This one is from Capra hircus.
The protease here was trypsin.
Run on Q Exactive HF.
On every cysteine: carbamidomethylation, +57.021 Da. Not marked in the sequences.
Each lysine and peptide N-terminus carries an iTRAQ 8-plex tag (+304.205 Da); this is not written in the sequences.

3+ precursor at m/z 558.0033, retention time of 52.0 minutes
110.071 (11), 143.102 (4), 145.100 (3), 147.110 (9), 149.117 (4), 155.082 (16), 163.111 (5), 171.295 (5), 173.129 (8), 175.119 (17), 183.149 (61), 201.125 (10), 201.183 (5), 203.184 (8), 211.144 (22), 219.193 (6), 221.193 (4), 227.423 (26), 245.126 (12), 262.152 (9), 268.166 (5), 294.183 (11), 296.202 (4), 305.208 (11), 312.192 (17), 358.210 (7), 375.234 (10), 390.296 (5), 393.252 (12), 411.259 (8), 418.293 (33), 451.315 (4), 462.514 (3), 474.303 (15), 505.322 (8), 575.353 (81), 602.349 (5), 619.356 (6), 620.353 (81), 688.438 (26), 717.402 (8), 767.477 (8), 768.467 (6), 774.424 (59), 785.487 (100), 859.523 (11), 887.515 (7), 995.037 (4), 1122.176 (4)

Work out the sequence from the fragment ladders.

Charge 3+ and m/z 558.0033 put the neutral mass of the precursor at 1670.988 Da.

Start at 19.018 (water plus a proton) and follow the y series from the C-terminus:
y1 175.119: +156.101 = R
y2 262.152: +87.033 = S
y3 375.234: +113.082 = L/I
y4 474.303: +99.069 = V
y5 575.353: +101.050 = T
y6 688.438: +113.085 = L/I
y7 785.487: +97.049 = P
Going from the last y ion to the whole peptide (MH+): 886.51 = an unresolved gap

b ions, from the N-terminus, starting at a proton (1.007):
b1 418.293: +417.286 = L/I with the terminal +304.21
b2 505.322: +87.029 = S
b3 620.353: +115.031 = D
b4 717.402: +97.049 = P
b5 774.424: +57.022 = G
b6 887.515: +113.091 = L/I

Assigned peptide LSDPGIPITVLSR, theoretical mass 1670.987 Da. These steps cannot tell L from I.

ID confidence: 99%
Assigned peaks: y7 at 785.487; y5 at 575.353; b3 at 620.353; int IP-CO at 183.149; b5 at 774.424; b1 at 418.293; y6 at 688.438; int IP at 211.144; int PIT at 312.192; y1 at 175.119; int PG at 155.082; y4 at 474.303; y2-NH3 at 245.126; y7^2+ at 393.252; int PIT-H2O at 294.183; a6 at 859.523; int TV at 201.125; y3 at 375.234; y2 at 262.152; b4 at 717.402; y7-H2O at 767.477; int TV-CO at 173.129; b2 at 505.322; int PITV at 411.259; b6 at 887.515; y3-NH3 at 358.210; y7-NH3 at 768.467; b3-H2O at 602.349; a1 at 390.296; int PGI at 268.166